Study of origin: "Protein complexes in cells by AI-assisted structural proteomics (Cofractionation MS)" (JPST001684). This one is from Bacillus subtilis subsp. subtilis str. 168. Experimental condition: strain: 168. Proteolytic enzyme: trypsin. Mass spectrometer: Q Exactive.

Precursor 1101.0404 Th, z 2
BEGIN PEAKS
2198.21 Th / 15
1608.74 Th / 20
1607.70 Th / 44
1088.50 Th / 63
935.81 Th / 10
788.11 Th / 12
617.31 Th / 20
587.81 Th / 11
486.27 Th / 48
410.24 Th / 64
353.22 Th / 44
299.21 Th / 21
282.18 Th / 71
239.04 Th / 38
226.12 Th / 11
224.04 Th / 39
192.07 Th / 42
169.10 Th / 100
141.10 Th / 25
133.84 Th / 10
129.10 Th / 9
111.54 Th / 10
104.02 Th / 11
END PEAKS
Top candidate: AIPAIQPYQMPTASDMPQNK
Estimated confidence: probable
Alternative assignments: none
Chemical formula: C96H153N25O30S2
Monoisotopic mass: 2200.0657 Da
Protein: Isochorismatase (dhbB, P45743)
Position in protein: 2-21
Stretches of unproven order: A1-P3, I5-M10, P11-D15, P17-K20
Fragment ions: {"y1-H2O": 129.10, "b3": 282.18, "b4": 353.22, "internal-PAIQ": 410.24, "y4": 486.27, "y5": 617.31, "y10": 1088.50}